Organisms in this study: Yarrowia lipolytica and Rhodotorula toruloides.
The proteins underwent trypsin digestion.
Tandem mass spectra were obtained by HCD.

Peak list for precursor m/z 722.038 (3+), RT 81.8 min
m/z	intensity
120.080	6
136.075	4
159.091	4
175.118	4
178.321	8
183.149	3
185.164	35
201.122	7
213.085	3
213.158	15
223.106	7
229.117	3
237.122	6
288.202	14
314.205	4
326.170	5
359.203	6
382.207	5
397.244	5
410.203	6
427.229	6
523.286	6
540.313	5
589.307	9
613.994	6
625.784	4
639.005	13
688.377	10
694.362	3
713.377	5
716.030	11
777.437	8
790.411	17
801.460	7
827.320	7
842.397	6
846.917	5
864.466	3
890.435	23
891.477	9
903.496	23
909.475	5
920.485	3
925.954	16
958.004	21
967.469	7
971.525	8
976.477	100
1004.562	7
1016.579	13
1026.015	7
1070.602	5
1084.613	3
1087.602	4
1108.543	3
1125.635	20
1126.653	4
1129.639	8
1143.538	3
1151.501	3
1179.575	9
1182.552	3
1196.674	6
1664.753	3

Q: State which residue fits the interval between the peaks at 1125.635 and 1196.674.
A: gap=71.039; residue=alanine (A); residue mass=71.037

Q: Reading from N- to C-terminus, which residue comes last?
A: Arginine, written R.

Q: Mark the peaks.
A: 175.118 is y1; 288.202 is y2; 589.307 is y4; 688.377 is y5; 801.460 is y6; 1125.635 is y9; 1196.674 is y10; 846.917 is y14 2+; 890.435 is y15 2+; 925.954 is y16 2+; 976.477 is y17 2+; 1026.015 is y18 2+; 213.158 is b2; 314.205 is b3; 625.784 is b12 2+; 967.469 is y17-H2O 2+; 185.164 is a2; 716.030 is precursor-H2O 3+; 201.122 is int(VT); 229.117 is int(DL); 159.091 is W immonium

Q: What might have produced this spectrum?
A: LVTASEDDHAPNLLVWDLR (prob. 99%)

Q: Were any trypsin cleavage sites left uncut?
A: Count: 0.

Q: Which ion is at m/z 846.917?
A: The peak at m/z 846.917 is assigned to y14 2+, which represents the last 14 residues (EDDHAPNLLVWDLR), charge 2+.

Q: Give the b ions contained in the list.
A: b2, b3 and b12.